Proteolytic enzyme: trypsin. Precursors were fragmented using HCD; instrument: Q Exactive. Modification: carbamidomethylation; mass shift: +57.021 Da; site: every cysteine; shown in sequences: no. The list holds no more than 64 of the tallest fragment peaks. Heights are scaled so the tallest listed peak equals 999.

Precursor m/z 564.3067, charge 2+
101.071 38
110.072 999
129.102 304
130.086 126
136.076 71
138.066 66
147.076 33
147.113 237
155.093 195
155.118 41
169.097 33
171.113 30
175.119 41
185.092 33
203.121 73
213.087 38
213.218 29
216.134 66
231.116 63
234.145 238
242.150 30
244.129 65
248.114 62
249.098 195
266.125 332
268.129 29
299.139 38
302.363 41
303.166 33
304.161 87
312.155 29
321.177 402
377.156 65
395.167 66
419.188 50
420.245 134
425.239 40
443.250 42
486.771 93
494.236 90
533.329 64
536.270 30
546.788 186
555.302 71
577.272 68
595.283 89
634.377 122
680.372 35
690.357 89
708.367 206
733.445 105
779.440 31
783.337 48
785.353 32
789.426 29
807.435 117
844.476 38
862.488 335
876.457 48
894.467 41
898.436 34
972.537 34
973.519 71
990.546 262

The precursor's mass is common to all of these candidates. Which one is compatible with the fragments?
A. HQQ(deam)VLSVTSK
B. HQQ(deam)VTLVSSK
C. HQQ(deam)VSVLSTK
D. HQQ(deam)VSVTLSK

Candidate B: HQQ(deam)VTLVSSK. Number of matched b and y ions: 11 for A, 16 for B, 8 for C and 10 for D.

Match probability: 0.99
Ions assigned:
  101.071 Q immonium
  110.072 H immonium
  129.102 y1-H2O
  130.086 y1-NH3
  147.113 y1
  216.134 y2-H2O
  234.145 y2
  248.114 b2-H2O
  249.098 b2-NH3
  266.125 b2
  303.166 y3-H2O
  321.177 y3
  377.156 b3-H2O
  395.167 b3
  420.245 y4
  443.250 internal-Q(deam)VTL
  486.771 y9-H2O++
  494.236 b4
  533.329 y5
  555.302 prec-H2O++
  577.272 b5-H2O
  595.283 b5
  634.377 y6
  680.372 a6
  690.357 b6-H2O
  708.367 b6
  733.445 y7
  779.440 a7
  789.426 b7-H2O
  807.435 b7
  844.476 y8-H2O
  862.488 y8
  876.457 b8-H2O
  894.467 b8
  972.537 y9-H2O
  973.519 y9-NH3
  990.546 y9